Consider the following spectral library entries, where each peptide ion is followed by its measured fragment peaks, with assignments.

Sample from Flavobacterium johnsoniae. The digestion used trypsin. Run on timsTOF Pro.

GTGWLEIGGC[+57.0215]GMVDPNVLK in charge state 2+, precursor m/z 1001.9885
216.112	18	?
244.105	15	?
260.194	27	y2
311.167	17	?
359.268	13	y3
373.149	27	?
374.184	13	?
440.214	18	?
485.206	14	?
487.259	30	?
487.273	24	?
492.205	28	?
498.247	16	?
515.247	24	?
515.266	38	b5
526.303	13	?
554.267	15	?
570.362	165	y5
616.305	41	a6
626.290	22	b6-H2O
644.303	77	b6
646.310	21	?
646.855	15	?
657.299	15	?
669.360	26	?
685.367	22	?
685.386	40	y6
687.401	19	?
729.383	35	?
740.375	49	?
757.385	145	b7
758.371	16	?
772.307	16	?
784.455	37	y7
792.904	18	y15-NH3^2
796.402	14	b8-H2O
814.405	54	b8
871.434	21	b9
872.364	13	?
872.902	15	?
888.322	18	?
962.551	14	?
972.517	69	y9
974.498	15	?
984.980	13	?
986.441	13	?
992.996	21	precursor-H2O^2
1005.036	25	?
1106.420	13	?
1132.543	24	y10
1189.579	57	y11
1246.555	22	?
1246.595	140	y12
1359.664	60	?
1359.674	28	y13
1433.596	34	b14
1434.645	27	?
1488.728	21	y14
1602.796	46	?
1602.810	16	?
1845.910	59	?
1984.942	40	?
1984.960	41	?
2002.978	999	precursor
Match probability: 99%

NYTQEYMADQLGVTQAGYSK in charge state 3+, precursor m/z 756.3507
250.116	65	a2
259.098	67	?
278.113	136	b2
283.097	69	?
283.140	54	?
293.114	88	internal EY
316.116	64	?
359.157	52	internal TQE
410.142	68	?
465.695	56	?
467.220	74	?
472.179	66	?
481.182	63	?
482.141	57	?
490.210	81	?
496.213	61	?
517.203	76	?
525.268	344	y5
527.274	78	?
537.229	55	?
585.316	61	?
600.267	55	?
614.236	71	?
616.287	62	?
626.764	68	?
636.243	115	?
636.259	288	b5
651.341	61	?
653.322	130	y6
658.311	96	?
665.293	121	?
679.785	53	?
724.301	82	?
747.335	74	?
754.353	95	?
754.376	461	y7
782.318	71	?
799.334	313	b6
800.256	89	?
825.333	57	?
830.924	60	?
846.351	55	?
872.406	60	y16-NH3^2
910.462	999	y9
913.338	141	b7-NH3
918.911	106	?
930.334	92	?
930.365	219	b7
935.909	57	?
960.469	56	?
964.434	55	?
983.395	53	b8-H2O
996.788	81	?
1002.405	55	?
1004.407	56	?
1012.513	66	?
1023.541	112	y10
1024.546	125	y10 iso1
1098.428	62	b9-H2O
1116.426	94	b9
1117.431	126	b9 iso1
1246.494	92	?
1267.620	100	?
1509.742	376	?
Match probability: 99%

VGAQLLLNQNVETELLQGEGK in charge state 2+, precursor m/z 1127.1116
390.198	16	y4
469.277	24	b5
518.257	22	y5
582.363	45	b6
631.338	18	y6
695.448	45	b7
744.430	13	y7
809.484	14	b8
873.467	11	y8
937.550	17	b9
1103.556	16	y10
1316.668	11	y12
1558.774	16	y14
2235.186	87	?
2253.211	999	precursor
Match probability: 99%

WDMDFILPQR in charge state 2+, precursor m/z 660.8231
269.116	75	?
283.137	78	?
285.088	255	?
302.110	282	b2
321.666	140	?
334.154	90	?
344.124	142	?
358.176	78	?
372.116	96	?
382.216	156	?
386.225	115	?
400.231	999	y3
416.219	103	?
435.157	72	?
440.249	80	?
453.245	89	?
462.219	71	?
479.214	80	?
482.722	130	?
484.223	75	?
503.167	189	?
509.173	143	internal DMDF
509.229	77	?
513.309	708	y4
531.167	112	?
532.153	177	?
595.234	93	?
595.771	83	?
599.266	71	?
617.262	158	?
623.351	69	?
626.402	633	y5
627.952	186	?
628.823	84	?
650.229	139	?
652.314	506	precursor-NH3^2
667.259	86	a5
668.257	87	?
678.299	93	?
695.250	142	b5
698.331	75	?
699.278	74	?
712.344	94	?
718.808	136	?
739.348	90	?
773.468	338	y6
774.351	118	?
780.353	127	?
791.314	80	?
808.337	164	b6
821.403	128	?
821.889	120	?
840.386	103	?
840.432	78	?
888.494	704	y7
919.333	72	?
922.404	71	?
971.533	80	?
1019.524	202	y8
1047.491	81	?
1077.453	72	?
1134.547	266	y9
1136.566	96	?
1243.570	97	?
Match probability: 99%